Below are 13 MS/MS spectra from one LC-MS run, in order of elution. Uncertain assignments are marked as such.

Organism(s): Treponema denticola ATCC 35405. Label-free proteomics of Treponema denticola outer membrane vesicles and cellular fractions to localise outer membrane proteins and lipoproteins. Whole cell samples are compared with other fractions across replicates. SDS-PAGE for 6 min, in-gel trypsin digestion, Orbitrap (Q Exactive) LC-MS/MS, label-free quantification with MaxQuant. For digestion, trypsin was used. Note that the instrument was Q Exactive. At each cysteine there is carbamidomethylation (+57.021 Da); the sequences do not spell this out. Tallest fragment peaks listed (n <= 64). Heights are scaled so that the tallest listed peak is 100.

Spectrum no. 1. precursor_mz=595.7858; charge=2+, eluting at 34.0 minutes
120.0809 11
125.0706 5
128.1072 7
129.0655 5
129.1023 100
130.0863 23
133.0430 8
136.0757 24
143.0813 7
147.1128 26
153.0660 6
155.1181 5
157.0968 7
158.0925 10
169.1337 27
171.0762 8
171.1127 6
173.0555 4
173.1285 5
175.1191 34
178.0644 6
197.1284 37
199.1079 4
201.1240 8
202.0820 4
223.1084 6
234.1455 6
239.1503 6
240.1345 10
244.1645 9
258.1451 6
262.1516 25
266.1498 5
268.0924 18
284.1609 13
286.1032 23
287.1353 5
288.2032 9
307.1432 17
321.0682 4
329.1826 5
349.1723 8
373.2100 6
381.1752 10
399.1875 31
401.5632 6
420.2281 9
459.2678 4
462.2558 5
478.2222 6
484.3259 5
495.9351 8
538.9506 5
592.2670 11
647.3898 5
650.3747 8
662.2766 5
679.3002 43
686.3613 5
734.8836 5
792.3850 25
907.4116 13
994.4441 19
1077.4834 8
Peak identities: y1 +R at 175.1191; y2 +S at 262.1516; y4 +SE at 478.2222; y5 +N at 592.2670; y6 +S at 679.3002; y7 +L at 792.3850; y8 +D at 907.4116; y9 +S at 994.4441; b2 +[Delta:H(2)C(2)]-LG at 197.1284; b3 +S at 284.1609; b4 +D at 399.1875; y1-NH3 at 158.0925; y6-NH3 at 662.2766; b3-H2O at 266.1498; b4-H2O at 381.1752; a2 at 169.1337
Peptide: [Delta:H(2)C(2)]-LGSDLSNSESR (fair, 75%) / none of these (speculative, 25%)
Precursor neutral mass: 1189.557 Da

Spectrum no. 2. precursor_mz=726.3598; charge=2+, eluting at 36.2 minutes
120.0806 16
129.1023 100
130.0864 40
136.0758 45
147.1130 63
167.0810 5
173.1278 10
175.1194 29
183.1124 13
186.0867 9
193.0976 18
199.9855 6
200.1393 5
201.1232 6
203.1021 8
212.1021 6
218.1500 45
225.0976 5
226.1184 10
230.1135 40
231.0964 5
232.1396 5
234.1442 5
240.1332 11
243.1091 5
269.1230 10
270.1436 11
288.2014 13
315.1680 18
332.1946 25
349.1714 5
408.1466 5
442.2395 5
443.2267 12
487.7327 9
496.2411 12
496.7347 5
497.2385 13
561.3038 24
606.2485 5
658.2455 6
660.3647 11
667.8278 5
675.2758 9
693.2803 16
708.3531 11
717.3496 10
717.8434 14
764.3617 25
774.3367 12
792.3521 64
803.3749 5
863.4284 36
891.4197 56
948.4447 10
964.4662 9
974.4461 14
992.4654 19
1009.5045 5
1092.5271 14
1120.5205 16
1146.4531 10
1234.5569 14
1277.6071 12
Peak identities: y1 +K at 147.1130; y2 +A at 218.1500; y3 +N at 332.1946; y5 +TQ at 561.3038; y6 +V at 660.3647; b4 at 606.2485; b5 +S at 693.2803; b6 +V at 792.3521; b7 +V at 891.4197; b8 +T at 992.4654; b8 2+ at 496.7347; b9 +Q at 1120.5205; b10 +N at 1234.5569; y1-H2O at 129.1023; y1-NH3 at 130.0864; y2-H2O at 200.1393; y2-NH3 at 201.1232; y3-NH3 at 315.1680; y4-H2O at 442.2395; y4-NH3 at 443.2267; b5-H2O at 675.2758; b6-H2O at 774.3367; b8-H2O at 974.4461; b8-H2O 2+ at 487.7327; a7 at 863.4284; a8 at 964.4662; a9 at 1092.5271; prec-H2O 2+ at 717.3496; prec-NH3 2+ at 717.8434; NA internal at 186.0867; TQ-H2O internal at 212.1021; TQ internal at 230.1135; QN internal at 243.1091; imm(Y) at 136.0758
Peptide: [Acetyl]-ERDYSVVTQNAK (speculative, 30%) / none of these (fair, 70%)
Precursor neutral mass: 1450.705 Da

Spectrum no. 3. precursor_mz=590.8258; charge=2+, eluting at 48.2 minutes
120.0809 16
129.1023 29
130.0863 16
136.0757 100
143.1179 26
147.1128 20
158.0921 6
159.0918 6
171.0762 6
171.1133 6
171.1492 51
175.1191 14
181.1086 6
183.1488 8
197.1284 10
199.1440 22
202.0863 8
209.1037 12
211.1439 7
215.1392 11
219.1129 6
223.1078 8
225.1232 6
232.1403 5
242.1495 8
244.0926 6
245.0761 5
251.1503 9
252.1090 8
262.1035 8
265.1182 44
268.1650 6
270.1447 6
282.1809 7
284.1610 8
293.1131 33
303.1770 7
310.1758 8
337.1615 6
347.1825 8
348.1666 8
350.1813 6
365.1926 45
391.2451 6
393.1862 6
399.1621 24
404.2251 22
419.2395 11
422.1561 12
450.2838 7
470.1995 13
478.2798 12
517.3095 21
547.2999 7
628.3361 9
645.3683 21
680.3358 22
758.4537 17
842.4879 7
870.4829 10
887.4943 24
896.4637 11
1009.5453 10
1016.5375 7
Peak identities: y1 +K at 147.1128; y2 +Y at 310.1758; y7 at 896.4637; y8 +I at 1009.5453; b2 +GI at 171.1133; b8 at 870.4829; y1-H2O at 129.1023; y1-NH3 at 130.0863; a2 at 143.1179; a8 at 842.4879; imm(F) at 120.0809; imm(Y) at 136.0757
Peptide: GIIFRPGEYK selected as M+1 (speculative, 35%) / none of these (fair, 65%)
Precursor neutral mass: 1179.637 Da (M+1 peak)

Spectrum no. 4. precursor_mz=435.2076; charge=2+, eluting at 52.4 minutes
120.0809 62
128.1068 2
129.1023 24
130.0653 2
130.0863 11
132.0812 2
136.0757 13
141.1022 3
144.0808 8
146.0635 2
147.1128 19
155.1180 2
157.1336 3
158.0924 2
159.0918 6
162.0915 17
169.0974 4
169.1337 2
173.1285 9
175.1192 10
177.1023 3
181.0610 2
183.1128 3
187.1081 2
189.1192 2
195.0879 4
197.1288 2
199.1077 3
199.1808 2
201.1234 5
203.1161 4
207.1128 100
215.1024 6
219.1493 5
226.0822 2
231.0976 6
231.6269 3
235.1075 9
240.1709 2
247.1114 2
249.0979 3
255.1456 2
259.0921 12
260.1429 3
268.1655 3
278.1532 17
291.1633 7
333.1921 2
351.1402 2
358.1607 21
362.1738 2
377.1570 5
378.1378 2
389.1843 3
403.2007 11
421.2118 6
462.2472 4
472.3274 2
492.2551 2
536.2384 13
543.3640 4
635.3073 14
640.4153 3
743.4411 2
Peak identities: y1 +K at 147.1128; y2 +M at 278.1532; y3 +E[Methyl] at 421.2118; y4 +D at 536.2384; y5 +V at 635.3073; b2 +SF at 235.1075; y1-H2O at 129.1023; y1-NH3 at 130.0863; y2-H2O at 260.1429; y3-H2O at 403.2007; a2 at 207.1128; VD-CO internal at 187.1081; VD internal at 215.1024; DE[Methyl]-CO internal at 231.0976; DE[Methyl] internal at 259.0921; VDE[Methyl] internal at 358.1607; FVD internal at 362.1738; imm(F) at 120.0809
Peptide: SFVDE[Methyl]MK (good, 90%)
Modifications: methylation on E5
Chemical formula: C38H60N8O13S
Calculated monoisotopic mass: 868.4001 Da
Error: +0.7 ppm
Explained intensity: 66%
Organism: Treponema denticola
Precursor neutral mass: 868.401 Da

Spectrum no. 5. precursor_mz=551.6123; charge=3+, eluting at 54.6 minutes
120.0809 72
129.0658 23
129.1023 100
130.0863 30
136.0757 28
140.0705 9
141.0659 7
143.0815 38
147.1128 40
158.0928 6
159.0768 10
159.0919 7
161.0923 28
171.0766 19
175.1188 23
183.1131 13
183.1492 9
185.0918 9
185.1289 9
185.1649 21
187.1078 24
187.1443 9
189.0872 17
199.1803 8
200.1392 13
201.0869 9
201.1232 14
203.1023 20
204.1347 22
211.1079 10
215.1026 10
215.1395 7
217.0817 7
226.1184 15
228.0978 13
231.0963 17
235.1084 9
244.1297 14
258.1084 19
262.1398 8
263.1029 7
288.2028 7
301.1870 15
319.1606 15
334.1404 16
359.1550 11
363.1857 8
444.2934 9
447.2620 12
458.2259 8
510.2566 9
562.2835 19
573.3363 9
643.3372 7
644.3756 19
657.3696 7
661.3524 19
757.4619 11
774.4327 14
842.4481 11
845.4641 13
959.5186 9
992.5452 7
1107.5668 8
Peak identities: y1 +K at 147.1128; y2 +G at 204.1347; y3 +D at 319.1606; y4 +K at 447.2620; y5 +D at 562.2835; y6 +V at 661.3524; y7 +L at 774.4327; y8 +A at 845.4641; y9 +F at 992.5452; y10 +D at 1107.5668; b2 +ST at 189.0872; y1-H2O at 129.1023; y1-NH3 at 130.0863; y2-NH3 at 187.1078; y6-H2O at 643.3372; b2-H2O at 171.0766; b3-H2O at 228.0978; a2 at 161.0923; GAE internal at 258.1084; DFA internal at 334.1404; DKD internal at 359.1550; VDKD internal at 458.2259; imm(F) at 120.0809
Peptide: STGAEVDFALVDKDGK selected as M+1 (firm, 99%)
Modifications: none
Chemical formula: C71H114N18O27
Calculated monoisotopic mass: 1650.8101 Da
Explained intensity: 51%
Organism: Treponema denticola
Precursor neutral mass: 1651.815 Da (M+1 peak)

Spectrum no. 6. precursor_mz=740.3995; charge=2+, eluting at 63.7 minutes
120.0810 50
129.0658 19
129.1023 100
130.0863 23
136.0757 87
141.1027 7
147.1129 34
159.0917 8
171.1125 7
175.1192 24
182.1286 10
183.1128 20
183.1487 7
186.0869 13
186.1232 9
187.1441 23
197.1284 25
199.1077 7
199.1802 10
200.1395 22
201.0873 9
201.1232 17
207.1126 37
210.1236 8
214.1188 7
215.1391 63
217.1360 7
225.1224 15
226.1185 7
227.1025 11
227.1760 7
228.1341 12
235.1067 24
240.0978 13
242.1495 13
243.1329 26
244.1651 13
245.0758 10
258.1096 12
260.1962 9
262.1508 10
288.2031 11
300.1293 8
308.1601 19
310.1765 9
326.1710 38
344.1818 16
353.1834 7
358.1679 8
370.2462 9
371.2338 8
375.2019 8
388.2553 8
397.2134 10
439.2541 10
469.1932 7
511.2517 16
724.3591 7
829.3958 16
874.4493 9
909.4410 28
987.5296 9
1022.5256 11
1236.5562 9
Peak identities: y1 +K at 147.1129; y2 +Y at 310.1765; y4 +NS at 511.2517; y6 +NV at 724.3591; y8 +GQ at 909.4410; y9 +L at 1022.5256; b2 +EI at 243.1329; b3 +T at 344.1818; y1-H2O at 129.1023; y1-NH3 at 130.0863; b2-H2O at 225.1224; b3-H2O at 326.1710; b4-H2O at 439.2541; a2 at 215.1391; GQN internal at 300.1293; imm(Y) at 136.0757
Peptide: EITLLGQNVNSYK selected as M+1 (firm, 99%)
Modifications: none
Chemical formula: C65H107N17O22
Calculated monoisotopic mass: 1477.7777 Da
Explained intensity: 44%
Organism: Treponema denticola
Precursor neutral mass: 1478.784 Da (M+1 peak)

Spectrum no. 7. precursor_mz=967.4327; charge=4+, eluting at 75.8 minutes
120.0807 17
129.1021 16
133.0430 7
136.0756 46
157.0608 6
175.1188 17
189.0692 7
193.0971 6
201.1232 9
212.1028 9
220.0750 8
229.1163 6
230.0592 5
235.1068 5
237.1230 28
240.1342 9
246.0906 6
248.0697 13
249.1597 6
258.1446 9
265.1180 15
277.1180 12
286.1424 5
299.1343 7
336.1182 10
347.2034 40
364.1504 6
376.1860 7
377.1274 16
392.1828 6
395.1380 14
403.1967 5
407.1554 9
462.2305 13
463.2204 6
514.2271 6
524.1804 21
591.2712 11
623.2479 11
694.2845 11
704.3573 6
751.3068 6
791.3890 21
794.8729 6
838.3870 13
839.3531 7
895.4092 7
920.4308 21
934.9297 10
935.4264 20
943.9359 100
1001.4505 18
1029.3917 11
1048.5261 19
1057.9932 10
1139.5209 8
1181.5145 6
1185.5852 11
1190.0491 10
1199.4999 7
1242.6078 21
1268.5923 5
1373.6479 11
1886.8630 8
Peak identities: y1 +R at 175.1188; y3 +TA at 347.2034; y4 +D at 462.2305; y5 +E at 591.2712; y6 +I at 704.3573; y7 +S at 791.3890; y8 +E at 920.4308; y9 +K at 1048.5261; y10 +H at 1185.5852; y11 +G at 1242.6078; y12 +M at 1373.6479; y14 2+ +SQ at 794.8729; y15 2+ +S at 838.3870; y16 2+ +N at 895.4092; y17 +P at 1886.8630; y17 2+ at 943.9359; y18 2+ +D at 1001.4505; y19 2+ +L at 1057.9932; y20 2+ +Y at 1139.5209; y21 2+ +T at 1190.0491; b2 +CS at 248.0697; b3 +F at 395.1380; b4 +E at 524.1804; b5 +V at 623.2479; b6 +A at 694.2845; b7 +G at 751.3068; b9 +YD at 1029.3917; b11 +LG at 1199.4999; y17-H2O 2+ at 934.9297; y17-NH3 2+ at 935.4264; b2-H2O at 230.0592; b3-H2O at 377.1274; a1 at 133.0430; a2 at 220.0750; GM internal at 189.0692; VT internal at 201.1232; PN internal at 212.1028; EV internal at 229.1163; SF internal at 235.1068; TY-CO internal at 237.1230; KE-H2O internal at 240.1342; GMG internal at 246.0906; KE internal at 258.1446; TY internal at 265.1180; FE internal at 277.1180; PNS internal at 299.1343; GYD internal at 336.1182; SFE internal at 364.1504; FEV internal at 376.1860; YDL internal at 392.1828; AGYD internal at 407.1554; SFEV internal at 463.2204; PNSSQ internal at 514.2271; imm(F) at 120.0807; imm(Y) at 136.0756
Peptide: CSFEVAGYDLGMGVTYLDPNSSQMGHKESIEDTAR selected as M+2 (firm, 99%)
Modifications: only the fixed ones
Chemical formula: C163H250N44O59S3
Calculated monoisotopic mass: 3863.7077 Da
Explained intensity: 93%
Organism: Treponema denticola
Precursor neutral mass: 3865.702 Da (M+2 peak)

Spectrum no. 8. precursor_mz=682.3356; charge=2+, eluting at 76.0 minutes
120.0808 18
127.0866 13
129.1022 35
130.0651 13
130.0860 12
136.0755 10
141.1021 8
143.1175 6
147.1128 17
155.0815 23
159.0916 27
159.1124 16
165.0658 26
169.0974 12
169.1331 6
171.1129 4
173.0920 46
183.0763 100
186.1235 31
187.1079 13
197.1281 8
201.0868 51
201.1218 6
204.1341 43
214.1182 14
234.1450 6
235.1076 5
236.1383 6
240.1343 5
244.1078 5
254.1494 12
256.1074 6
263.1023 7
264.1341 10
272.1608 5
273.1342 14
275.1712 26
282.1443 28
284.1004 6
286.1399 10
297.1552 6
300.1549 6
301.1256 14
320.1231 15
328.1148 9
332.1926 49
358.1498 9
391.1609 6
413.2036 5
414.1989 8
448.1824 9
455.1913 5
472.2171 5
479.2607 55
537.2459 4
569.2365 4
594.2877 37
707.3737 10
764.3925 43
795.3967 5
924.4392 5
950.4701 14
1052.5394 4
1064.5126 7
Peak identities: y1 +K at 147.1128; y2 +G at 204.1341; y3 +A at 275.1712; y4 +G at 332.1926; y5 +F at 479.2607; y6 +D at 594.2877; y7 +I at 707.3737; y8 +G at 764.3925; y9 +W at 950.4701; y10 +N at 1064.5126; b2 +[Acetyl]-AS at 201.0868; b3 +V at 300.1549; b4 +N at 414.1989; y1-H2O at 129.1022; y1-NH3 at 130.0860; y2-H2O at 186.1235; y2-NH3 at 187.1079; b2-H2O at 183.0763; b3-H2O at 282.1443; a2 at 173.0920; a3 at 272.1608; GI-CO internal at 143.1175; GI internal at 171.1129; VN internal at 214.1182; DF-CO internal at 235.1076; WG internal at 244.1078; DF internal at 263.1023; GID internal at 286.1399; DFG internal at 320.1231; NWG internal at 358.1498; DFGA internal at 391.1609; WGID internal at 472.2171; imm(F) at 120.0808; imm(W) at 159.0916
Peptide: [Acetyl]-ASVNWGIDFGAGK (good, 85%) / none of these (speculative, 15%)
Modifications: acetylation on the N-terminus
Chemical formula: C62H90N16O19
Calculated monoisotopic mass: 1362.6568 Da
Error: -0.1 ppm
Explained intensity: 73%
Organism: Treponema denticola
Precursor neutral mass: 1362.657 Da

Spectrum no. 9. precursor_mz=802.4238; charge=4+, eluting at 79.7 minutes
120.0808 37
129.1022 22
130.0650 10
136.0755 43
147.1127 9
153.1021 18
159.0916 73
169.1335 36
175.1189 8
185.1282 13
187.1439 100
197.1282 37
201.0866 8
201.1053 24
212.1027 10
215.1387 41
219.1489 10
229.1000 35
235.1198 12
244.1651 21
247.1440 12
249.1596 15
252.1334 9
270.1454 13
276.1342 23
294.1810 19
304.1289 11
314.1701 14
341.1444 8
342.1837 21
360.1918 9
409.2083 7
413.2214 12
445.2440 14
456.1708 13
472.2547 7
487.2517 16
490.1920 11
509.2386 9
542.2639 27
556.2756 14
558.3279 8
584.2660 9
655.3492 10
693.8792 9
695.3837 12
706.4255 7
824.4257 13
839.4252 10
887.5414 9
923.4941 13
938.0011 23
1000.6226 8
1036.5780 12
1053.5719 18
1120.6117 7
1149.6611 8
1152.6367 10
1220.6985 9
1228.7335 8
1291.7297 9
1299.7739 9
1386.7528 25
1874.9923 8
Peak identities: y1 +K at 147.1127; y2 +P at 244.1651; y4 +SN at 445.2440; y5 +L at 558.3279; y6 +H at 695.3837; y7 +E at 824.4257; y8 +V at 923.4941; y9 +L at 1036.5780; y10 +L at 1149.6611; y11 +A at 1220.6985; y12 +A at 1291.7297; y17 at 1874.9923; y17 2+ at 938.0011; b2 +TL at 215.1387; y1-H2O at 129.1022; b2-H2O at 197.1282; b5-H2O at 472.2547; a2 at 187.1439; LA internal at 185.1282; AE internal at 201.0866; PM-CO internal at 201.1053; PN internal at 212.1027; PM internal at 229.1000; AGF internal at 276.1342; LAE internal at 314.1701; PNE internal at 341.1444; PML internal at 342.1837; PMLA internal at 413.2214; PNED internal at 456.1708; PMLAE internal at 542.2639; PNEDK internal at 584.2660; PMLAEI internal at 655.3492; imm(F) at 120.0808; imm(W) at 159.0916
Peptide: TLAGFWPMLAEIPNEDKAALLVEHLSNPK selected as M+2 (good, 90%)
Modifications: none
Chemical formula: C147H230N36O42S
Calculated monoisotopic mass: 3203.6689 Da
Explained intensity: 64%
Organism: Treponema denticola
Precursor neutral mass: 3205.666 Da (M+2 peak)

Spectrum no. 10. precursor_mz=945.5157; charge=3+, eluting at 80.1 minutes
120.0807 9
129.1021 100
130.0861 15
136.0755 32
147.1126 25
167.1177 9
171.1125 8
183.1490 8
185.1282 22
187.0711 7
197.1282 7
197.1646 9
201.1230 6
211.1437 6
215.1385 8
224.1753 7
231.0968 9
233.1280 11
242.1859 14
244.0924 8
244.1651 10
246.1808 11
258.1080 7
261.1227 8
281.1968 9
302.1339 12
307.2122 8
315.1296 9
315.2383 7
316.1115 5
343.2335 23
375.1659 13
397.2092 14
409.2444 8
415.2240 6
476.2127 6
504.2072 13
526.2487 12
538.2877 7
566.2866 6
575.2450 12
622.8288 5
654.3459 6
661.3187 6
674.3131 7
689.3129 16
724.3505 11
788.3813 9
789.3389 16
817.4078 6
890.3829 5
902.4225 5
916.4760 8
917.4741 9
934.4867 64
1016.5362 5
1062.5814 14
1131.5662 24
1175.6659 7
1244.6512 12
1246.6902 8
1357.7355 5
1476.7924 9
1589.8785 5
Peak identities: y1 +K at 147.1126; y2 +V at 246.1808; y3 +Y at 409.2444; y4 +E at 538.2877; y6 +GE at 724.3505; y8 +PL at 934.4867; y9 +K at 1062.5814; y10 +L at 1175.6659; y13 +TEA at 1476.7924; y14 +I at 1589.8785; b2 +KI at 242.1859; b3 +T at 343.2335; b8 at 917.4741; b9 +V at 1016.5362; b10 +D at 1131.5662; b10 2+ at 566.2866; b11 +I at 1244.6512; b11 2+ at 622.8288; b12 +I at 1357.7355; y1-H2O at 129.1021; y1-NH3 at 130.0861; y8-H2O at 916.4760; b2-H2O at 224.1753; a3 at 315.2383; AV internal at 171.1125; PL-CO internal at 183.1490; AL internal at 185.1282; GE internal at 187.0711; IT-H2O internal at 197.1282; PL internal at 211.1437; IT internal at 215.1385; TE internal at 231.0968; PY-CO internal at 233.1280; NE internal at 244.0924; PY internal at 261.1227; TEA internal at 302.1339; NEA internal at 315.1296; GEE internal at 316.1115; PYN internal at 375.1659; PLGE internal at 397.2092; TPYN internal at 476.2127; PYNE internal at 504.2072; PLGEE internal at 526.2487; PYNEA internal at 575.2450; PYNEAV internal at 674.3131; PLGEEY internal at 689.3129; imm(Y) at 136.0755
Peptide: KITPYNEAVDIITEALKPLGEEYVK selected as M+1 (firm, 99%)
Modifications: none
Chemical formula: C130H209N29O41
Calculated monoisotopic mass: 2832.5161 Da
Explained intensity: 83%
Organism: Treponema denticola
Precursor neutral mass: 2833.525 Da (M+1 peak)

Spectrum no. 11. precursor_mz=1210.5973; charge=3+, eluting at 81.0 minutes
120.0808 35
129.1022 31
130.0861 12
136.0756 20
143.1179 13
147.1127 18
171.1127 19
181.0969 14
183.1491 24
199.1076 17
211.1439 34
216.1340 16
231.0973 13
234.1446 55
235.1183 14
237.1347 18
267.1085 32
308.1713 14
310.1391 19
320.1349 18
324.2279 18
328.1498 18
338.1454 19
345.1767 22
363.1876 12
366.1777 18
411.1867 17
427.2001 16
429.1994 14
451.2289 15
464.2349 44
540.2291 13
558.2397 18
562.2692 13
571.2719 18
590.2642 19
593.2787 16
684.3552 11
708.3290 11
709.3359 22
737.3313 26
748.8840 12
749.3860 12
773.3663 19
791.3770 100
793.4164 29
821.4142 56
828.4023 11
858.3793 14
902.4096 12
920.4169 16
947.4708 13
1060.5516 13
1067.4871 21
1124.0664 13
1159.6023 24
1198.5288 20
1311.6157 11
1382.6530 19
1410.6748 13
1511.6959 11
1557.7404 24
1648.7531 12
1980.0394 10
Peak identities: y1 +K at 147.1127; y2 +S at 234.1446; y3 +E at 363.1876; y4 +T at 464.2349; y5 +E at 593.2787; y7 +PT at 791.3770; y8 +E at 920.4169; y9 +F at 1067.4871; y10 +M at 1198.5288; y11 +L at 1311.6157; y12 +A at 1382.6530; y13 +E at 1511.6959; y14 +H at 1648.7531; b2 +GL at 171.1127; b6 at 571.2719; b7 +I at 684.3552; b8 +H at 821.4142; b13 at 1410.6748; b14 +F at 1557.7404; b18 at 1980.0394; y1-H2O at 129.1022; y1-NH3 at 130.0861; y2-H2O at 216.1340; y3-H2O at 345.1767; y7-H2O at 773.3663; y8-H2O at 902.4096; a2 at 143.1179; a8 at 793.4164; PT-H2O internal at 181.0969; PL-CO internal at 183.1491; PT internal at 199.1076; PL internal at 211.1439; TE internal at 231.0973; HP internal at 235.1183; VH internal at 237.1347; HE internal at 267.1085; GIH internal at 308.1713; EPT-H2O internal at 310.1391; HEA-H2O internal at 320.1349; PLI internal at 324.2279; EPT internal at 328.1498; HEA internal at 338.1454; VHE internal at 366.1777; PPTM internal at 427.2001; PTET internal at 429.1994; HEAL internal at 451.2289; PTETE internal at 558.2397; PPTMY internal at 590.2642; PPTMYF internal at 737.3313; imm(F) at 120.0808; imm(Y) at 136.0756
Peptide: GLIDDGIHPPTMYFPLIVHEALMFEPTETESK selected as M+2 (firm, 99%)
Modifications: none
Chemical formula: C166H251N37O50S2
Calculated monoisotopic mass: 3626.7677 Da
Explained intensity: 86%
Organism: Treponema denticola
Precursor neutral mass: 3628.770 Da (M+2 peak)

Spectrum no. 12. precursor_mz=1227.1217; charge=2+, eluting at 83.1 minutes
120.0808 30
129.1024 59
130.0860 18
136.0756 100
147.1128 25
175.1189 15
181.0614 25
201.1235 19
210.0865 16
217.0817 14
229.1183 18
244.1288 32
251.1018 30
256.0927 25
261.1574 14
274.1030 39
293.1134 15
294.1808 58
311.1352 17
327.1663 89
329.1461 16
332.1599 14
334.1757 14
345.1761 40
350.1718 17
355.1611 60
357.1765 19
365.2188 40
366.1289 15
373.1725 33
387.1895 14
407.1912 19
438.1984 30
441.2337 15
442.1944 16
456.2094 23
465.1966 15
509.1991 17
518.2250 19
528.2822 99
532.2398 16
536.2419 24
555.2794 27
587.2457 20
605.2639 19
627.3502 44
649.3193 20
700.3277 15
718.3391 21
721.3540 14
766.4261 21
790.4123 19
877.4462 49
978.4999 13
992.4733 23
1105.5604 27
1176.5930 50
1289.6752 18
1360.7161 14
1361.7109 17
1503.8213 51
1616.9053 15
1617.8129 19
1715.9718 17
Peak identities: y1 +K at 147.1128; y2 +F at 294.1808; y3 +A at 365.2188; y4 +Y at 528.2822; y5 +V at 627.3502; y6 +Y at 790.4123; y7 +S at 877.4462; y8 +D at 992.4733; y9 +L at 1105.5604; y10 +A at 1176.5930; y11 +I at 1289.6752; y12 +A at 1360.7161; y14 +EQ at 1617.8129; b2 +ES at 217.0817; b3 +G at 274.1030; b4 +V at 373.1725; y1-H2O at 129.1024; y1-NH3 at 130.0860; b3-H2O at 256.0927; b4-H2O at 355.1611; b5-H2O at 518.2250; b7-H2O at 718.3391; a4 at 345.1761; SL internal at 201.1235; VE internal at 229.1183; SGV internal at 244.1288; YS internal at 251.1018; EQA-H2O internal at 311.1352; EQA internal at 329.1461; VYS-H2O internal at 332.1599; VYA internal at 334.1757; VYS internal at 350.1718; VEQ internal at 357.1765; DSY internal at 366.1289; ALDS internal at 387.1895; SGVY internal at 407.1912; DSYV internal at 465.1966; imm(F) at 120.0808; imm(Y) at 136.0756; y12 M+1 at 1361.7109
Peptide: ESGVYSLVEQAIALDSYVYAFK selected as M+1 (firm, 99%)
Modifications: none
Chemical formula: C114H170N24O36
Calculated monoisotopic mass: 2451.2210 Da
Explained intensity: 69%
Organism: Treponema denticola
Precursor neutral mass: 2452.229 Da (M+1 peak)

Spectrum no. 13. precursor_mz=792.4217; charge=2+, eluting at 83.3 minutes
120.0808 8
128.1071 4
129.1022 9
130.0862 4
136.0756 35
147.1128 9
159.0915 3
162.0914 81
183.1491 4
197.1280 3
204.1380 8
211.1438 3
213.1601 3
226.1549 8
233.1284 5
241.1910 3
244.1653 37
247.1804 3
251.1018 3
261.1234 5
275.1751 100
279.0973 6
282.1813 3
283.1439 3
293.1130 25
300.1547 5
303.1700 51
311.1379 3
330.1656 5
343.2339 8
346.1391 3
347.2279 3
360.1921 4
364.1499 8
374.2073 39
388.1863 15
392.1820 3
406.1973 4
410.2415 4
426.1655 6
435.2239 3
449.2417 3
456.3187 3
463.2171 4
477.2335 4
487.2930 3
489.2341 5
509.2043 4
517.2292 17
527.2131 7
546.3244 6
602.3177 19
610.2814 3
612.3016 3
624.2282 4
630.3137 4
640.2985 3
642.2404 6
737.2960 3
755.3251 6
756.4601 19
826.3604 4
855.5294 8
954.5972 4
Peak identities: y1 +K at 147.1128; y2 +P at 244.1653; y3 +V at 343.2339; y4 +I at 456.3187; b2 +[Delta:H(2)C(2)]-IY at 303.1700; b3 +A at 374.2073; b4 +L at 487.2930; b5 +D at 602.3177; y1-H2O at 129.1022; y1-NH3 at 130.0862; y2-H2O at 226.1549; a2 at 275.1751; VP internal at 197.1280; IV internal at 213.1601; DY-CO internal at 251.1018; DY internal at 279.0973; YF-CO internal at 283.1439; ALD internal at 300.1547; YF internal at 311.1379; TDI internal at 330.1656; FTD-H2O internal at 346.1391; FTD internal at 364.1499; LDY internal at 392.1820; DYF internal at 426.1655; YALD internal at 463.2171; FTDI internal at 477.2335; DYFT internal at 527.2131; imm(F) at 120.0808; imm(Y) at 136.0756
Peptide: [Delta:H(2)C(2)]-IYALDYFTDIVPK (good, 90%)
Modifications: an acetaldehyde adduct on the N-terminus
Calculated monoisotopic mass: 1582.8283 Da
Error: +0.3 ppm
Explained intensity: 58%
Organism: Treponema denticola
Precursor neutral mass: 1582.829 Da